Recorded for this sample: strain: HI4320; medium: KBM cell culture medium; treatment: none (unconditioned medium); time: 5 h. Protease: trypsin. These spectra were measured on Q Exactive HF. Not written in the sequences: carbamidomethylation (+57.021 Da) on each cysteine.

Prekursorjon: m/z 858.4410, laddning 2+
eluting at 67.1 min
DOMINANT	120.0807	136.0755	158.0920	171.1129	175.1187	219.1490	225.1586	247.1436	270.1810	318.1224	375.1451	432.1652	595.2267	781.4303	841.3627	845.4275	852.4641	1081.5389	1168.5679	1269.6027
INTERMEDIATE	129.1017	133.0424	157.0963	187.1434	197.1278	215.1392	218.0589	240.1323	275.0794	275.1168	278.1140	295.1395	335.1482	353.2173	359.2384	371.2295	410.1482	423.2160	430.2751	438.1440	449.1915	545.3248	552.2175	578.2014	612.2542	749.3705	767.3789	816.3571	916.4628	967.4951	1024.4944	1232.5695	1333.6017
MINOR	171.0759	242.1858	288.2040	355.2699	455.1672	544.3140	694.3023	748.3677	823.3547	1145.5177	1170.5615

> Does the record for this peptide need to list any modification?
Yes, the peptide carries oxidation on M13.

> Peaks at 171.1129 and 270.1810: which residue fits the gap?
Taking the difference yields 99.0681, in agreement with valine (V), residue mass 99.0684.

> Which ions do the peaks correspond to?
y1	175.1187
y2	288.2040
y3	359.2384
y4	430.2751
y5	544.3140
y7	748.3677
y8	845.4275
y9	916.4628
y12	1145.5177
y13	1232.5695
y14	1333.6017
b2	171.1129
b3	270.1810
y1-NH3	158.0920
y8-CH4SO	781.4303
y9-CH4SO	852.4641
y10-CH4SO	967.4951
y12-CH4SO	1081.5389
y13-CH4SO	1168.5679
b14-NH3	1269.6027
a3	242.1858
int(GVLT)	371.2295

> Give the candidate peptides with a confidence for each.
IGVLTSGGDAPGM[Oxidation]NAAIR (confident, 99%)

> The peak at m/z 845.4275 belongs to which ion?
Identity of m/z 845.4275: y8 - the last 8 residues (PGMNAAIR), charge 1+.

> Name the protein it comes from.
ATP-dependent 6-phosphofructokinase (pfkA, B4F159, Proteus mirabilis), residues 8 to 25.

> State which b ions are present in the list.
b2 and b3.